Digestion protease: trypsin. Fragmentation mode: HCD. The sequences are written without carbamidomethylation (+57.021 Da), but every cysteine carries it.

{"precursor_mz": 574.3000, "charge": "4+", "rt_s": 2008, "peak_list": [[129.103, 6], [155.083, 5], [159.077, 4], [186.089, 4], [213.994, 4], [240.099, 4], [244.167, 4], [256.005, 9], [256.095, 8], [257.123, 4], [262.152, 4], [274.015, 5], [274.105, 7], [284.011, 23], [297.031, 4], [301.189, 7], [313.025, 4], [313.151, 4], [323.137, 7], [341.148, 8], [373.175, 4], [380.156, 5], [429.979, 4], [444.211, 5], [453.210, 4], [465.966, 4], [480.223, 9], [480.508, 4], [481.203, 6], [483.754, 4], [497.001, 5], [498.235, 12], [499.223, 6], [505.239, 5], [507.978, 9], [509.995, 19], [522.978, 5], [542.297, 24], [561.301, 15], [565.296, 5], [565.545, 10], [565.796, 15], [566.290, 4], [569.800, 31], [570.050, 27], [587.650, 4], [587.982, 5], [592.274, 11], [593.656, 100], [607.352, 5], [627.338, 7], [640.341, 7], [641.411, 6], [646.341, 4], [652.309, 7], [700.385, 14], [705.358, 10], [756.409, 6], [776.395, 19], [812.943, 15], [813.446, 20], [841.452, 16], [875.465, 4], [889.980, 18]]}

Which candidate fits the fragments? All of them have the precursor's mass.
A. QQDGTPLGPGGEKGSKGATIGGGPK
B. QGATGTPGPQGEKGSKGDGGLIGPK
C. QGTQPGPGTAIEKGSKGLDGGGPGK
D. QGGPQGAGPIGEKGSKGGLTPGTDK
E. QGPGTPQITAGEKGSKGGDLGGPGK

B.

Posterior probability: 0.90
Fragment matches:
y2+	244.167
y3+	301.189
y9+	813.446
y13++	607.352
y15++	700.385
y17++	812.943
y17+++	542.297
y18++	841.452
y18+++	561.301
y19++	889.980
y19+++	593.656
y20+++	627.338
y21+++	646.341
b2+	186.089
b3+	257.123
y1-H2O+	129.103
b3-NH3+	240.099
b4-NH3+	341.148
b6-H2O+	498.235
b6-NH3+	499.223
b8-H2O+	652.309
parent-H2O++++	569.800
parent-NH3++++	570.050
PG internal	155.083
TG internal	159.077
GTPG internal	313.151